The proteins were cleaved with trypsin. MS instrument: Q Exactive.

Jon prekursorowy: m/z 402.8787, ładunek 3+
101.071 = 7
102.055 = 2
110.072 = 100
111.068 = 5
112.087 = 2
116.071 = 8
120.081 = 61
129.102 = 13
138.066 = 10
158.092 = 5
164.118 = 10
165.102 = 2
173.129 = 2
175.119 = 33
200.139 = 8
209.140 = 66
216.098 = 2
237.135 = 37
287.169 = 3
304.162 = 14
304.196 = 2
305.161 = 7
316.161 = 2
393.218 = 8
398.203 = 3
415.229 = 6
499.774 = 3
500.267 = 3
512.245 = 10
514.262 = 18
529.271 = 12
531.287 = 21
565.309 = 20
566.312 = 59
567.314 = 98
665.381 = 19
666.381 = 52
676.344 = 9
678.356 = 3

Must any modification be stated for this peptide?
No, none to report.

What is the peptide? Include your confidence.
KASQNFQVER (99%)

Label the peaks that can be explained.
101.071 is imm(Q), 102.055 is imm(E), 112.087 is imm(R-17), 120.081 is imm(F), 158.092 is y1-17, 175.119 is y1, 200.139 is b2, 287.169 is b3, 304.162 is y2, 398.203 is b4-17, 415.229 is b4, 512.245 is b5-17, 514.262 is y4-17, 529.271 is b5, 531.287 is y4, 676.344 is b6, 678.356 is y5

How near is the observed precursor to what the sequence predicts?
Calculated m/z 402.8790 implies an error of -0.8 ppm.

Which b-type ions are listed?
b2, b3, b4, b5 and b6.